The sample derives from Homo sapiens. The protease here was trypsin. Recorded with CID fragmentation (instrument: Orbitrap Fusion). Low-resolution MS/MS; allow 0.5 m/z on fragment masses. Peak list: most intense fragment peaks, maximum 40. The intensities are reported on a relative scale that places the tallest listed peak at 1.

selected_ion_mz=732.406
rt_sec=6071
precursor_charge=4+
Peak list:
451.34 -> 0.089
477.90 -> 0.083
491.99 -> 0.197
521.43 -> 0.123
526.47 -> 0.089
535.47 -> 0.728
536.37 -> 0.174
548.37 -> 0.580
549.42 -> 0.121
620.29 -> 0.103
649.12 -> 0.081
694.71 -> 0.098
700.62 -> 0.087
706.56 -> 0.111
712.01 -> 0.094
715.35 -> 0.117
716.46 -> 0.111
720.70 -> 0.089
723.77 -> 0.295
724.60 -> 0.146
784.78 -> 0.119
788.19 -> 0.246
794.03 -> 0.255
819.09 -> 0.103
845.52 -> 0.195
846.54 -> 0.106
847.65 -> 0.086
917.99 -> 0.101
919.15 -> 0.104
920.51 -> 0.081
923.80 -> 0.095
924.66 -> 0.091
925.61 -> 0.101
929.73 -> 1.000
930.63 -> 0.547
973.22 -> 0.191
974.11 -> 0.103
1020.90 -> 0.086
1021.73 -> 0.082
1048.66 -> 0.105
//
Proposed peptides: {"[TMTpro]-IILNSHSPAGSAAISQQDFHPK[TMTpro]": 0.90}
Elemental formula: C118[13C]14H210N32[15N]4O38; Calculated monoisotopic mass: 2925.5958 Da; Matched intensity: 45%; Bonds covered: 5 of 21; Protein's organism: Homo sapiens; Residues the ladder does not order: I1-H6, P8-I14, S15-H20
Fragment assignments:
ion	m/z
y1	451.34
b6^2	491.99
b7^2	535.47
y2	548.37
y2 13C	549.42
y15^3	620.29
b14^2	819.09
b5 or y13^2	845.52
y15^2	929.73
y16^2	973.22